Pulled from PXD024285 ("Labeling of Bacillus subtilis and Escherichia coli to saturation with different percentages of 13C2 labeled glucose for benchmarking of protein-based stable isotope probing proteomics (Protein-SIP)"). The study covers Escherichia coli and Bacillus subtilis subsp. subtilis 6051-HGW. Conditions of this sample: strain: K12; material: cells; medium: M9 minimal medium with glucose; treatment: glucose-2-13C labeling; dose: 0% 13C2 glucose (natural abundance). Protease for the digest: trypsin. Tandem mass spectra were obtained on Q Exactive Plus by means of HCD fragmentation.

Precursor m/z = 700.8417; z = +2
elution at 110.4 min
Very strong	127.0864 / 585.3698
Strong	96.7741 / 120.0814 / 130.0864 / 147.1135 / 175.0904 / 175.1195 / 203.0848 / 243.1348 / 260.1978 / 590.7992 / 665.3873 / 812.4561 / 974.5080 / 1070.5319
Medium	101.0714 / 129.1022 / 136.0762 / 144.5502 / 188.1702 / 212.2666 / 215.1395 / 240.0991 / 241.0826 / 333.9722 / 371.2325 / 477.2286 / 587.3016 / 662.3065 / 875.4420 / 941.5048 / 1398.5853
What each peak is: 101.0714: Imm-Q | 120.0814: Imm-F | 129.1022: y1-H2O | 130.0864: y1-NH3 | 136.0762: Imm-Y | 147.1135: y1 | 175.0904: a2 | 203.0848: b2 | 215.1395: int(LE-CO) | 243.1348: int(LE) | 260.1978: y2 | 371.2325: y3-H2O | 590.7992: y9-H2O++ | 665.3873: y5 | 812.4561: y6 | 941.5048: y7 | 1070.5319: y8
Candidate: AMQEEFYLELK (99%)
Modified residues: none | Theoretical neutral mass: 1399.6694 Da | Precursor mass error: -0.4 ppm | Explained intensity: 49% | Bond coverage: 7 of 10 | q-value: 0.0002 | Protein's organism: Escherichia coli | Neutral mass: 1399.669 Da | Stretches of unproven order: A1-M2, Y7-E9